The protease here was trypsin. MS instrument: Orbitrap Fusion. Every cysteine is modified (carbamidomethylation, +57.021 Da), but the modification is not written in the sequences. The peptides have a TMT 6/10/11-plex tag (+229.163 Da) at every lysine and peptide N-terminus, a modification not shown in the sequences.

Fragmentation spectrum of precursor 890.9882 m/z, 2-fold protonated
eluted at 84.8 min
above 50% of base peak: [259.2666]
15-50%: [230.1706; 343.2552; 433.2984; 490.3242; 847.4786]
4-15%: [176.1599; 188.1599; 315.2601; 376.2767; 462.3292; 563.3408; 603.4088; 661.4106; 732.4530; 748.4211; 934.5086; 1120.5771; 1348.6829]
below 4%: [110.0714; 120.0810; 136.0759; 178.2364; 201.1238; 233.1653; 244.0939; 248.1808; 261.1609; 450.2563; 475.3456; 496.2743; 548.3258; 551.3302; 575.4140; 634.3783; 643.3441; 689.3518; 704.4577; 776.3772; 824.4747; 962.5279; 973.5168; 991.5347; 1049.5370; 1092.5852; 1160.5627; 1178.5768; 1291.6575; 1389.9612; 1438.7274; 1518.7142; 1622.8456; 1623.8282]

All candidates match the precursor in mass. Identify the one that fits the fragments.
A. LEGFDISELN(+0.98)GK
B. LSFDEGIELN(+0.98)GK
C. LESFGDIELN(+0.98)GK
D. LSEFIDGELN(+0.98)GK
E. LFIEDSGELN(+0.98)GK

(E)
Matches (b and y ions) = 9 for A, 9 for B, 9 for C, 11 for D and 17 for E.

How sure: 0.99
Annotated peaks: y1 376.28 | y2 433.30 | y3 548.33 | y4 661.41 | y8 1049.54 | y9 1178.58 | y10 1291.66 | y11 1438.73 | b1 343.26 | b2 490.32 | b3 603.41 | b4 732.45 | b5 847.48 | b6 934.51 | b7 991.53 | b8 1120.58 | b10 1348.68 | y9-H2O 1160.56 | b7-H2O 973.52 | a1 315.26 | a2 462.33 | a3 575.41 | a4 704.46 | a8 1092.59 | int(FI-CO) 233.17 | int(FI) 261.16 | imm F 120.08 | intact tag 230.17